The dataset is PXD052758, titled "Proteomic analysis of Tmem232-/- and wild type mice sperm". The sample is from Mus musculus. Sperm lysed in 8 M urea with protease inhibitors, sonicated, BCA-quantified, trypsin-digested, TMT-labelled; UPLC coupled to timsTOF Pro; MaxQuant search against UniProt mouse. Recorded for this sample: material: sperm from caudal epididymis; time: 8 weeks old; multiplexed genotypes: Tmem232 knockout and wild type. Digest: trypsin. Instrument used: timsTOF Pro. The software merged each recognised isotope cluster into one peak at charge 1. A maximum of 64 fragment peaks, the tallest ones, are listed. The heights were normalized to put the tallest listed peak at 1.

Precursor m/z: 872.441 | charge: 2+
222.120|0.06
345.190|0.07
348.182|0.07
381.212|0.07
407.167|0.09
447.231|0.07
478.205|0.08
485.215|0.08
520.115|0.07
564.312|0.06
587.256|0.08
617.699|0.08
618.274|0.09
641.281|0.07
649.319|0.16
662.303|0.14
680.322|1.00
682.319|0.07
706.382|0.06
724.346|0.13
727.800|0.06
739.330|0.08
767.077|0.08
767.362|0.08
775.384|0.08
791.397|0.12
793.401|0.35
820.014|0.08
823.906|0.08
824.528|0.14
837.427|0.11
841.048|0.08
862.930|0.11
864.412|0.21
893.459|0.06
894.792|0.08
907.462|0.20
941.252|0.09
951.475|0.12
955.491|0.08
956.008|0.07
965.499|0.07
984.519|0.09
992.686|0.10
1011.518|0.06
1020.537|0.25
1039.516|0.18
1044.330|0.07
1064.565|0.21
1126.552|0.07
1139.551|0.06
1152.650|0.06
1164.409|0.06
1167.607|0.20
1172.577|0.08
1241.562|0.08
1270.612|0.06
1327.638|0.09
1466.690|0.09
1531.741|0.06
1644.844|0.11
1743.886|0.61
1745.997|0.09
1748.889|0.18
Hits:
1. VLGFC[Carbamidomethyl]FLNLPSN[Deamidated]FSK, 0.95
Modifications: carbamidomethylation on C5 and deamidation on N12
Molecular formula: C82H122N18O22S
Monoisotopic mass: 1742.8702 Da
Share of listed intensity explained: 46%
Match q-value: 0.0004
Protein's organism: Mus musculus
Order not shown by the fragments: V1-L2, G3-F4, P10-N12, F13-K15
Assignments: {"381.212": "y3", "662.303": "y6-H2O", "680.322": "y6", "724.346": "b6", "775.384": "y7-H2O", "793.401": "y7", "837.427": "b7", "907.462": "y8", "951.475": "b8", "1020.537": "y9", "1064.565": "b9", "1167.607": "y10", "1327.638": "y11", "1531.741": "y13", "1743.886": "p"}